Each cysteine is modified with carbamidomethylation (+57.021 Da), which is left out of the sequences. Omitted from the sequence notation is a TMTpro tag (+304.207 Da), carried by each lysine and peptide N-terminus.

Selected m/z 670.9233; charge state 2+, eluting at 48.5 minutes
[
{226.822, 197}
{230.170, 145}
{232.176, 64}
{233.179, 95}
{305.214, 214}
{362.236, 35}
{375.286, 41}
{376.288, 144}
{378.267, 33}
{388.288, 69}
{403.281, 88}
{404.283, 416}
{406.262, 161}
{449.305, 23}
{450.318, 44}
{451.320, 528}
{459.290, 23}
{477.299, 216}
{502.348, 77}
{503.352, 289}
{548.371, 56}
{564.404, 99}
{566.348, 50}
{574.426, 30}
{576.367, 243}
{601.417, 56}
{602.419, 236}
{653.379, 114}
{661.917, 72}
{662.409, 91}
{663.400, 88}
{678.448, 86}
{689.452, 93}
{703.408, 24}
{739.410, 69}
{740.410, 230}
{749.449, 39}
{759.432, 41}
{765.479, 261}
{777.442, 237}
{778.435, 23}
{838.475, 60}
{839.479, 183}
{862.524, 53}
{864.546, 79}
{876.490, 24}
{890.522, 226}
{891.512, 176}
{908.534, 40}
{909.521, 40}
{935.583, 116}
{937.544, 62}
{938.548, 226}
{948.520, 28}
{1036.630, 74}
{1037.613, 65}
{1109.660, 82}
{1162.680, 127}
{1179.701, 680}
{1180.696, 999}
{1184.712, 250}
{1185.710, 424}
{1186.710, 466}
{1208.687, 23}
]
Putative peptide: TAVSNIK
Assignment confidence: high
Competing matches: none close
Modifications: only the fixed ones | Theoretical neutral mass: 1339.8320 Da | Precursor error: +0.0 ppm | Bonds covered: 6 of 6 | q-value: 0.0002 | Protein match: Methyl-accepting chemotaxis protein (trg, Q6MJZ4)
Labelled peaks: whole tag (305.214), a1 (378.267), b1 (406.262), a2 (449.305), y1 (451.320), b2-H2O (459.290), b2 (477.299), a3 (548.371), y2 (564.404), b3 (576.367), precursor-H2O^2 (661.917), precursor-NH3^2 (662.409), b4 (663.400), y3 (678.448), a5 (749.449), b5-H2O (759.432), y4 (765.479), b5 (777.442), y5 (864.546), b6 (890.522), y6 (935.583)

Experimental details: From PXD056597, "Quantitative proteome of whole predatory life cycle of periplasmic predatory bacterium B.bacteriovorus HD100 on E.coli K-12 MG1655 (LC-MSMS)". The specimen is from Bdellovibrio bacteriovorus HD100. Recorded for this sample: strain: HD100 and K-12 MG1655; material: cell pellet; genotype: wild type; medium: Ca/HEPES buffer. The digest was prepared with trypsin. The spectra were recorded on Orbitrap Fusion Lumos.